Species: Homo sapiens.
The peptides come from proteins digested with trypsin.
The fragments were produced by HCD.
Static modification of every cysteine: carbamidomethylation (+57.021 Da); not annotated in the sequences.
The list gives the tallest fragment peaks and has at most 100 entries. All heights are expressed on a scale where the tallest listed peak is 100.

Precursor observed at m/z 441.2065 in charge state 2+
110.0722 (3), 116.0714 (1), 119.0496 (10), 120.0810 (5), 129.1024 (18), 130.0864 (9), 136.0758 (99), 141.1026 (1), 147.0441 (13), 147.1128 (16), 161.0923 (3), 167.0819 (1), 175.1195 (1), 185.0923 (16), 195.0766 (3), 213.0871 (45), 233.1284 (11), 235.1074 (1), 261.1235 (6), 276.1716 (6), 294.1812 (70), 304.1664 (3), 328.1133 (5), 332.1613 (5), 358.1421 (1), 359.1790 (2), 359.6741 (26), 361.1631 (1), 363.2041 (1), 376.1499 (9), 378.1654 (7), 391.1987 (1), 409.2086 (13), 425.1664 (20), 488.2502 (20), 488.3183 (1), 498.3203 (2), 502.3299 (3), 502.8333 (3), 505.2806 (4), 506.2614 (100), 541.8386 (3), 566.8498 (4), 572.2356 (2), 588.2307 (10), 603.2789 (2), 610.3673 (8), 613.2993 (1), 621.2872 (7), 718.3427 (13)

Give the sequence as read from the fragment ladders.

The precursor ion (m/z 441.2065, charge 2+) has a neutral mass of 880.398 Da.

y series read C-terminus first; origin at water plus a proton (19.018):
y1 147.1128: +128.0950 = K
y2 294.1812: +147.0684 = F
y3 409.2086: +115.0274 = perhaps D
y4 506.2614: +97.0528 = P
y5 621.2872: +115.0258 = D
y6 718.3427: +97.0555 = P
The gap from the last y ion to the whole peptide (MH+) is 163.06, which corresponds to Y

The b ions, taken from the N-terminus, build up from a proton (1.007):
b2 261.1235: +260.1162 = a gap that could be L/I + M(+15.99), or P + Y
b3 376.1499: +115.0264 = D
b5 588.2307: +212.0808 = a gap that could be D + P
Spacing between the final b ion and MH+ minus water: 275.16 = a gap that could be F + K

These steps get as far as YPDP<115.0274>FK, leaving the gaps open.

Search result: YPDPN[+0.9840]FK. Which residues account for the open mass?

115.0274 = N[+0.9840] (calculated 115.027)
Calculated mass 880.397 Da; observed 880.398 Da.

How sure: 0.99
Annotation: 120.08 F immonium; 129.10 y1-H2O; 130.09 y1-NH3; 136.08 Y immonium; 147.11 y1; 185.09 int(PD-CO); 213.09 int(PD); 233.13 a2; 261.12 b2; 276.17 y2-H2O; 294.18 y2; 328.11 int(DPN[+0.9840]); 358.14 b3-H2O; 359.67 y6++; 376.15 b3; 391.20 y3-H2O; 409.21 y3; 425.17 int(PDPN[+0.9840]); 488.25 y4-H2O; 506.26 y4; 572.24 int(PDPN[+0.9840]F); 588.23 b5; 603.28 y5-H2O; 621.29 y5; 718.34 y6